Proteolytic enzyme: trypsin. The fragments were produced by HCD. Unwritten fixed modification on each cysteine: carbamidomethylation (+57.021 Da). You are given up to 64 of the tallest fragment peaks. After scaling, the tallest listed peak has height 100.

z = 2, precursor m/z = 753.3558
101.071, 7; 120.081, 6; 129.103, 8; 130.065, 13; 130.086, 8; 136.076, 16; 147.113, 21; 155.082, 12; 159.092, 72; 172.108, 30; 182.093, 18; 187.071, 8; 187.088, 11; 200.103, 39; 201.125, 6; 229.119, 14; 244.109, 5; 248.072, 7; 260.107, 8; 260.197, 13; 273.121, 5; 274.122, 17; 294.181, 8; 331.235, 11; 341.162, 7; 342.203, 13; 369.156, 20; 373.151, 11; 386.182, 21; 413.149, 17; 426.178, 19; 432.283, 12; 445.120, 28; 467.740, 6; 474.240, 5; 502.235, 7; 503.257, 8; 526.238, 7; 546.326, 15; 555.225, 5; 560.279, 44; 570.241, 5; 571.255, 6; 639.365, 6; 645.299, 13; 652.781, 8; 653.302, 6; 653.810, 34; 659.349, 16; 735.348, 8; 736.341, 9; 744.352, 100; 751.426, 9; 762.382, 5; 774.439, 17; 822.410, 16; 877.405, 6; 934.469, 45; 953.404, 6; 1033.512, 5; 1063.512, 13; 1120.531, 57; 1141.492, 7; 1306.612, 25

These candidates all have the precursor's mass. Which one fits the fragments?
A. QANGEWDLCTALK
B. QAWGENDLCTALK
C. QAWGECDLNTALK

It's C: QAWGECDLNTALK. b and y ions that find a matching peak: 7 for A, 12 for B and 14 for C.

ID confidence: 99%
Explained peaks: a1 at 101.071, y1-H2O at 129.103, y1-NH3 at 130.086, y1 at 147.113, W immonium at 159.092, a2 at 172.108, b2-H2O at 182.093, GE internal at 187.071, b2 at 200.103, DL-CO internal at 201.125, DL internal at 229.119, WG internal at 244.109, y2 at 260.197, y3 at 331.235, b3-NH3 at 369.156, WGE internal at 373.151, b3 at 386.182, b4-NH3 at 426.178, y4 at 432.283, y8^2 at 467.740, y5 at 546.326, b5-NH3 at 555.225, y11-NH3^2 at 645.299, y11^2 at 653.810, precursor-H2O^2 at 744.352, y7 at 774.439, y8 at 934.469, y9 at 1063.512, y10 at 1120.531, y11 at 1306.612